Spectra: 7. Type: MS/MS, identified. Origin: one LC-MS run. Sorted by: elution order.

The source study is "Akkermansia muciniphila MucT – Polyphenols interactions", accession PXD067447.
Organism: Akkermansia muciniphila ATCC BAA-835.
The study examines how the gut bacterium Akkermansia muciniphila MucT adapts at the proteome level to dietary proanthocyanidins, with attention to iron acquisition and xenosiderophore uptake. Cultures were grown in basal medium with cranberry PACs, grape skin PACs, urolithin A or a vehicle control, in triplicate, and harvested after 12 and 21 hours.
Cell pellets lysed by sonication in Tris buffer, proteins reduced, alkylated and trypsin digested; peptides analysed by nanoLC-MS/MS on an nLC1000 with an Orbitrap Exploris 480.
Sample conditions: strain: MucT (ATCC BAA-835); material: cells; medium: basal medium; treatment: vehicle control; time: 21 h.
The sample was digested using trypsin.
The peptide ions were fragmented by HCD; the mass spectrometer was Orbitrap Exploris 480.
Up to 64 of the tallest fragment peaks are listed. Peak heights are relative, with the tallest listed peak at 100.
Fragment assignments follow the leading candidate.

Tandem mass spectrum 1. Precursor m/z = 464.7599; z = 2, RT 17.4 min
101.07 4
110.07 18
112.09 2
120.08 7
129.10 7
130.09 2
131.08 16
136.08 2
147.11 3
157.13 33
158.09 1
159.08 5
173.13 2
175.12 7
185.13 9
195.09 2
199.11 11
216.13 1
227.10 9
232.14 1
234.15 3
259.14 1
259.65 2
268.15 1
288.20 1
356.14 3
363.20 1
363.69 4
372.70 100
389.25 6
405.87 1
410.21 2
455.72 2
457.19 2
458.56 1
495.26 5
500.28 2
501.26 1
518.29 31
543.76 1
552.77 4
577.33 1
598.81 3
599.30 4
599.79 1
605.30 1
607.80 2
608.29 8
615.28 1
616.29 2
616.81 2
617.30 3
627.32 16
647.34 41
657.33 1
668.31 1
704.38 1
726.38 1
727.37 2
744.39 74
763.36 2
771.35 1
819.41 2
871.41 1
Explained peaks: y1 +R 175.12 | y2 +I 288.20 | y3 +T 389.25 | y4 +E 518.29 | y5 +E 647.34 | y6 +P 744.39 | y6^2+ 372.70 | b2 +AL 185.13 | y1-NH3 158.09 | y4-H2O 500.28 | y4-NH3 501.26 | y6-H2O 726.38 | y6-NH3 727.37 | y6-H2O^2+ 363.69 | a2 157.13 | internal-PE-CO 199.11 | internal-PE 227.10 | internal-PEE 356.14 | internal-PEET 457.19 | Imm-R-NH3 112.09
Interpretation: ALPEETIR
P(correct): 99%
Mods: none | Neutral mass: 927.505 Da

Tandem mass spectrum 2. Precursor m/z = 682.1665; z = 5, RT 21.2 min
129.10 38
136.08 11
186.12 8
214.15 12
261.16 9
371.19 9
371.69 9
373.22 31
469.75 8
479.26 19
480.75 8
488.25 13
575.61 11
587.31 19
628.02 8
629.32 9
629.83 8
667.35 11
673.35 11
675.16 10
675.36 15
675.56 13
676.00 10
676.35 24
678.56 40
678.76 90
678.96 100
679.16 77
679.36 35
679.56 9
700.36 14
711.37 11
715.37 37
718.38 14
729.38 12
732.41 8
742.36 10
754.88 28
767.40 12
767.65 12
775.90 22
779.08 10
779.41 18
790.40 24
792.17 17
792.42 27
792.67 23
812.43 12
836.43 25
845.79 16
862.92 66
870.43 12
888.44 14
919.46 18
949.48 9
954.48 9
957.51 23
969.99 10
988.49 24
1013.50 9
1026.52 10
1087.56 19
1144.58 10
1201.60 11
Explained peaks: y3 +GGK 261.16 | y13^2+ 629.83 | y14^2+ +Y 711.37 | y15^2+ +S 754.88 | y16^2+ +A 790.40 | y19^2+ +TNI 954.48 | y20^3+ +K 679.36 | y23^3+ +NGK 779.08 | y25^3+ +TV 845.79 | b32^3+ 1087.56 | y1-H2O 129.10 | y2-H2O 186.12 | b7-NH3 742.36 | b7-H2O^2+ 371.19 | b7-NH3^2+ 371.69 | b15-NH3^2+ 792.42 | a2 214.15 | p-H2O^5+ 678.56 | p-NH3^5+ 678.76 | Imm-Y 136.08 | p-NH3^5+ isotope 678.96 | p-NH3^5+ 2nd isotope 679.16 | y23^3+ isotope 779.41
Interpretation: QLVSHGHITVNGKKTNIASYSCRPGDVIAVGGK
P(correct): 90%
Mods: none | Neutral mass: 3405.796 Da

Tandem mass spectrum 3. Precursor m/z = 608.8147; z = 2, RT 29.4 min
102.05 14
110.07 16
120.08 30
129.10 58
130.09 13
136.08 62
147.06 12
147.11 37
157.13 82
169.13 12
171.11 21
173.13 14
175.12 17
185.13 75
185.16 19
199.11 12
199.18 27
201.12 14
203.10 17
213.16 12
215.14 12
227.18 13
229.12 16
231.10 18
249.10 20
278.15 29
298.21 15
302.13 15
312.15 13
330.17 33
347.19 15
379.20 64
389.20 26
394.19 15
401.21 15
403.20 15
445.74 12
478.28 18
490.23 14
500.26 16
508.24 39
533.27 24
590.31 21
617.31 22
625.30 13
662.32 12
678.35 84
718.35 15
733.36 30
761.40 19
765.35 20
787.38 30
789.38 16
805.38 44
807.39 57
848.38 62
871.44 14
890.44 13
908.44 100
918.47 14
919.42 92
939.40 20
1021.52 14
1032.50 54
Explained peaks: y1 +K 147.11 | y3 +AE 347.19 | y4 +W 533.27 | y5 +E 662.32 | y6 +A 733.36 | y7 +D 848.38 | y8 +A 919.42 | y9 +L 1032.50 | b2 +AL 185.13 | b3 +L 298.21 | y1-H2O 129.10 | y1-NH3 130.09 | y3-NH3 330.17 | y9-NH3^2+ 508.24 | a2 157.13 | Imm-E 102.05
Interpretation: ALLADAEWAEK
P(correct): 99%
Mods: none | Neutral mass: 1215.615 Da

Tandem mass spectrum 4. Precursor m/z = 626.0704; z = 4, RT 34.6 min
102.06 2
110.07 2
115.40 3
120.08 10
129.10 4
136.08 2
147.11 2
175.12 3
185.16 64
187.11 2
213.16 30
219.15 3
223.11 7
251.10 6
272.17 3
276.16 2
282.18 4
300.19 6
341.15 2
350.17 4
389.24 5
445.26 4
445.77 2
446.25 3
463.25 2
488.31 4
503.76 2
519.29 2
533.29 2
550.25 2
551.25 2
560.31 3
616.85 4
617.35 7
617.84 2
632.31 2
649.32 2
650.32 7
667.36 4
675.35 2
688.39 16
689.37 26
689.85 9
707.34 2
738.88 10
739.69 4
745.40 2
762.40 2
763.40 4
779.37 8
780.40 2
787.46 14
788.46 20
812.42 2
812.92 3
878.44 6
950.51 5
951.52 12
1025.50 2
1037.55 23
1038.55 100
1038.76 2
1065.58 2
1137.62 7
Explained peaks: y4 519.29 | y5 +M 650.32 | y6 +E 779.37 | y7 +V 878.44 | y8 +F 1025.50 | b8^2+ 503.76 | b9^2+ +L 560.31 | b12^2+ +EEV 738.88 | b13^2+ +F 812.42 | y5-H2O 632.31 | b5-H2O 689.37 | Imm-E 102.06 | Imm-H 110.07 | Imm-F 120.08 | Imm-Y 136.08 | b13^2+ isotope 812.92
Interpretation: HIYRHTPTLEEVFVEMTRKD
P(correct): 90%
Mods: none | Neutral mass: 2500.252 Da
Apparently also in the isolation window: LVSYVAEVLEK (2+), giving y1 147.11 | b2 213.16 | y2 276.16 | b3 300.19 | y3 389.24 | b4 463.25 | y4 488.31 | y5 617.35 | y6 688.39 | y7 787.46 | y9 1037.55

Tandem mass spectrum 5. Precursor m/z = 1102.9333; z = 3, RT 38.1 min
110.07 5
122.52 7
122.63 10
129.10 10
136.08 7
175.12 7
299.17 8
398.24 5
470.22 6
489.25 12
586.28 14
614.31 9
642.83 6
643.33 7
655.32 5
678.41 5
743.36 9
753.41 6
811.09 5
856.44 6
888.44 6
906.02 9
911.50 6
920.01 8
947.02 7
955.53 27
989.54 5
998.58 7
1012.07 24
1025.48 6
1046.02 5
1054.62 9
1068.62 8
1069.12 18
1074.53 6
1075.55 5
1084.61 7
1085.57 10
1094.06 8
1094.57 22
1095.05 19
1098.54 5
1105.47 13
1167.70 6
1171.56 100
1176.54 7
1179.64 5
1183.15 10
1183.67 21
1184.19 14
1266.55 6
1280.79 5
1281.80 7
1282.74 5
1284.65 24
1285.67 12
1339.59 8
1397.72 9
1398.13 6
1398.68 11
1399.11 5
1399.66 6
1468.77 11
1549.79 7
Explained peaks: y8 888.44 | y10 +AD 1074.53 | y11 +P 1171.56 | y11^2+ 586.28 | y12 +I 1284.65 | y12^2+ 642.83 | y13 +I 1397.72 | y14 +A 1468.77 | b6 614.31 | b7 +E 743.36 | b8 +I 856.44 | b12 1282.74 | b18^2+ 920.01 | b19^2+ +A 955.53 | b20^2+ +I 1012.07 | b21^2+ +I 1068.62 | y1-H2O 129.10 | b18-NH3^2+ 911.50 | b19-NH3^2+ 947.02 | y12^2+ isotope 643.33 | b21^2+ isotope 1069.12
Interpretation: LEGTNVEIGKKILADSGIAIIPADNLDEAAQK
P(correct): 90%
Mods: none | Neutral mass: 3305.778 Da

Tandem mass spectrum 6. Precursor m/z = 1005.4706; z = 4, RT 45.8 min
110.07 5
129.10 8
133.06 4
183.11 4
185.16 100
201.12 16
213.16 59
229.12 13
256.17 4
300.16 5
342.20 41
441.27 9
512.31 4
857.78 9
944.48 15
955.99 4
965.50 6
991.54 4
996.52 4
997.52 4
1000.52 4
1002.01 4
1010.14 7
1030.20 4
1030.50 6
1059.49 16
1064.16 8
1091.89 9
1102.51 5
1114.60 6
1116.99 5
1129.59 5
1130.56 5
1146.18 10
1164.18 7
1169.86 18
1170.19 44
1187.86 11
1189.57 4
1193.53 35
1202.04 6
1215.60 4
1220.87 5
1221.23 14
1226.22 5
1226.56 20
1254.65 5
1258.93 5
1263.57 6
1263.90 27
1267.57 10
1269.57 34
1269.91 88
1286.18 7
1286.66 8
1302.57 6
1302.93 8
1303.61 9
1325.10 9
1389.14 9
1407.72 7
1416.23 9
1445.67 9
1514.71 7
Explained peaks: y1 +N 133.06 | y18^2+ 1059.49 | y19^2+ +D 1116.99 | y21^2+ +GI 1202.04 | y22^2+ +M 1267.57 | y23^2+ +D 1325.10 | y24^2+ +K 1389.14 | y25^2+ +L 1445.67 | y27^3+ +YH 1064.16 | y28^3+ +D 1102.51 | y29^3+ +M 1146.18 | y30^3+ +A 1169.86 | y31^3+ +A 1193.53 | y32^3+ +V 1226.56 | y33^3+ +E 1269.57 | y34^3+ +V 1302.57 | b2 +LV 213.16 | b3 +E 342.20 | b4 +V 441.27 | b5 +A 512.31 | a2 185.16 | internal-VE-CO 201.12 | internal-VE 229.12 | internal-EVA 300.16 | Imm-H 110.07 | y30^3+ isotope 1170.19 | y33^3+ isotope 1269.91
Interpretation: LVEVAAMDYHLKDMGIDMAGEFNRRLMSNFQSSEN
P(correct): 90%
Mods: none | Neutral mass: 4017.853 Da

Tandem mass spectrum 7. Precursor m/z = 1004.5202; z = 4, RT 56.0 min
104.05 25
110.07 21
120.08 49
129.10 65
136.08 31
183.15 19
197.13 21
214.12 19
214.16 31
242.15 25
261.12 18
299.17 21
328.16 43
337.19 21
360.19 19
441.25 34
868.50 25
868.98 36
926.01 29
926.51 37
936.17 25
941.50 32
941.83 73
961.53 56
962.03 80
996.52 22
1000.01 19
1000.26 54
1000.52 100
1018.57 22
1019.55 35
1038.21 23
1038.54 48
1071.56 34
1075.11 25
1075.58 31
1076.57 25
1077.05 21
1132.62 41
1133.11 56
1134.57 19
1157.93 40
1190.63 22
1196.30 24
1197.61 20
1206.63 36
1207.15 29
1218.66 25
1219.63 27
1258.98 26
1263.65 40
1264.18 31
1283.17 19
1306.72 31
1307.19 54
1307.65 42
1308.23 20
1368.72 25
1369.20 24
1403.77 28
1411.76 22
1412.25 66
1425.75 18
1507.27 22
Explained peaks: y17^2+ 1019.55 | y18^2+ +D 1077.05 | y21^2+ +GLI 1218.66 | y22^2+ +E 1283.17 | y25^2+ +DGL 1425.75 | y26^2+ +Y 1507.27 | y27^3+ +V 1038.21 | y30^3+ +PYV 1157.93 | b2 +QL 242.15 | b3 +G 299.17 | a2 214.16 | p-H2O^4+ 1000.01 | p-NH3^4+ 1000.26 | Imm-M 104.05 | Imm-Y 136.08 | p-NH3^4+ isotope 1000.52 | y27^3+ isotope 1038.54
Interpretation: QLGMNPYVVYDGLEGLIDGKIKEATRELTNDMIYR
P(correct): 90%
Could also be: VNNIVFMGMGEPLSNFDNLADALEIITSHRGLEIGAR picked at isotope +1 5%
Mods: none | Neutral mass: 4014.052 Da